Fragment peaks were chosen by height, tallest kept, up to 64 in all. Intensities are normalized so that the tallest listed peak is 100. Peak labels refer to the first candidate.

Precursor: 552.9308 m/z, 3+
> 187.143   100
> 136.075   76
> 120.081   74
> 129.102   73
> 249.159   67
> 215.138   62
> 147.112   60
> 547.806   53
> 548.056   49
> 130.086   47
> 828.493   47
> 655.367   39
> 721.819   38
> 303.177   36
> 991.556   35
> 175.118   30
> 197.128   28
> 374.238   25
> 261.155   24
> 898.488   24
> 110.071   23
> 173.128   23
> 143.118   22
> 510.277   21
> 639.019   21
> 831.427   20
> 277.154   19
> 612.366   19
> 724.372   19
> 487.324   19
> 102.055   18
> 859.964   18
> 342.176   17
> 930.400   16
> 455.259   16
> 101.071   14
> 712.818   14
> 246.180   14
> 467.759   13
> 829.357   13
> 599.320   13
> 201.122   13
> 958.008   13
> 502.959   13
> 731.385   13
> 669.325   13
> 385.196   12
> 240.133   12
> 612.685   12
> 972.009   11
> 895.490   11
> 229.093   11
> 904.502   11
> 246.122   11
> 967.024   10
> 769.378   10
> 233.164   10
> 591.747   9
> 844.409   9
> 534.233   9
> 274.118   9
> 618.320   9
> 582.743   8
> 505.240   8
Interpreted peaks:
y1+ +R	175.118
y3+ +GA	303.177
y7+	669.325
y8+ +C(cam)	829.357
y9+ +T	930.400
y10++ +H	534.233
y11++ +D	591.747
y13++ +FI	721.819
b2+ +TL	215.138
y11-H2O++	582.743
y13-H2O++	712.818
b2-H2O+	197.128
a2+	187.143
imm(H)	110.071
imm(F)	120.081
Best candidate: TLFIDHTC(cam)GPPN(deam)GAR
How sure: 98%
Modifications: carbamidomethylation on C8 and deamidation on N12
Calculated mass: 1655.7726 Da
Precursor mass error: -1.2 ppm
Matched intensity: 30%
Cleavages seen: 8 of 14
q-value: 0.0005
Protein: CTLH domain-containing protein (AXG93_392s1340, A0A176WRY7)
Protein positions: 197-211
Organism: Marchantia polymorpha
Residues whose order the peaks leave open: T1-L2, F3-I4, G9-N12, G13-A14

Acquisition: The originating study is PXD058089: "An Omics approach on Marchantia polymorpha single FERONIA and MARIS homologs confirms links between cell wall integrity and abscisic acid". organism=Marchantia polymorpha. The sample: run type: fraction series; material: thallus with rhizoids; pooled conditions: Tak-1, Tak-2, Mpfer-1, Mpmri-1; extract: strong cation exchange fractionation; fraction: SCX fraction 8. Digestion: trypsin. Spectra were acquired by HCD fragmentation; the instrument was Q Exactive Plus.